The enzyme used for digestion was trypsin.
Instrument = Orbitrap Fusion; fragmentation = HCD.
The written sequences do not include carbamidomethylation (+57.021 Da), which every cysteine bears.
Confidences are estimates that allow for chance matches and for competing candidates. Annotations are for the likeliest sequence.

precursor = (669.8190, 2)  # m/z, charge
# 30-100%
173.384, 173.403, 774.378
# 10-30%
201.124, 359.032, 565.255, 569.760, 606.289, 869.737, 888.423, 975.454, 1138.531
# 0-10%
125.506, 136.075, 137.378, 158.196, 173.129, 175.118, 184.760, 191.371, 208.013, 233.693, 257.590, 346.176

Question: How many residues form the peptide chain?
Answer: The peptide has 13 residues.

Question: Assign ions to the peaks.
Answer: 175.118 (y1 +R); 606.289 (y6); 774.378 (y8 +PA); 888.423 (y9 +N); 975.454 (y10 +S); 1138.531 (y11 +Y); 569.760 (y11 2+); 201.124 (b2 +VT); 565.255 (b5 +YSN); 346.176 (b3-H2O); 173.129 (a2); 136.075 (immonium Y)

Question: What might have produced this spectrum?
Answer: VTYSNPASDAASR (very strong, 99%)

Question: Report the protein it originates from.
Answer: Putative ribosomal N-acetyltransferase YdaF (ydaF1, A0A0D8FW25), residues 187 to 199.

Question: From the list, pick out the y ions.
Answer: y1, y6, y8, y9, y10 and y11.

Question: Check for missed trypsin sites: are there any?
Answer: Missed sites: 0.